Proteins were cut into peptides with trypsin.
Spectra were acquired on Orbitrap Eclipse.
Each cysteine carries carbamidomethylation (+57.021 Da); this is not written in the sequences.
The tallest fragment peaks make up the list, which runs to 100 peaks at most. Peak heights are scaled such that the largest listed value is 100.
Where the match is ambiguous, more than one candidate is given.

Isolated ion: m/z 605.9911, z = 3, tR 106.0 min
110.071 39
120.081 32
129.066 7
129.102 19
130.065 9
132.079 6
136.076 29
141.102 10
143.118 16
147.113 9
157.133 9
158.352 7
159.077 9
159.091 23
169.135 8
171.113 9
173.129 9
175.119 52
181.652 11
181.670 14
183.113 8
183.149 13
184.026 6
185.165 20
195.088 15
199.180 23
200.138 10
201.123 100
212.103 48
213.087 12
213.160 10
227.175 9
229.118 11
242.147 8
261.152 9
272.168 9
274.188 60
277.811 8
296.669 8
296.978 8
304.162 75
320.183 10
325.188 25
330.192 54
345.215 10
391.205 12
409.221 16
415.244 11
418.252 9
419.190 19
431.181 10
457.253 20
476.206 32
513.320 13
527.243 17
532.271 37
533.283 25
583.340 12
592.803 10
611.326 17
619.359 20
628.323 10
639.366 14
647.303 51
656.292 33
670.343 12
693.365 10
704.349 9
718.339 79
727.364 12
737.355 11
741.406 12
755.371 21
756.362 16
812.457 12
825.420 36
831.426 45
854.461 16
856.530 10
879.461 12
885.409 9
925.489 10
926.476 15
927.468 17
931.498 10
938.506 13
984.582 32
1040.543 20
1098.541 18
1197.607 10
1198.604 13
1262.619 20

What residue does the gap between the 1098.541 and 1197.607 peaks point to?
A residue mass of 99.068, that of valine (V), matches the observed gap of 99.066.

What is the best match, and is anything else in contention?
HGLTPIVCIGEHLDVR - 99%

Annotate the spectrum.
[(110.071, "immonium H"), (175.119, "y1"), (195.088, "b2"), (274.188, "y2"), (320.183, "y5++"), (391.205, "b4-H2O"), (409.221, "b4"), (619.359, "b6"), (639.366, "y5"), (825.420, "y7"), (938.506, "y8"), (1098.541, "y9"), (1197.607, "y10"), (1198.604, "y10 13C")]
Probably co-isolated: DIPNISDEVLADLDER, charge 3, m/z 605.30; its peaks: b2 229.118, y2 304.162, y3 419.190, y4 532.271, y5 647.303, y6 718.339, y7 831.426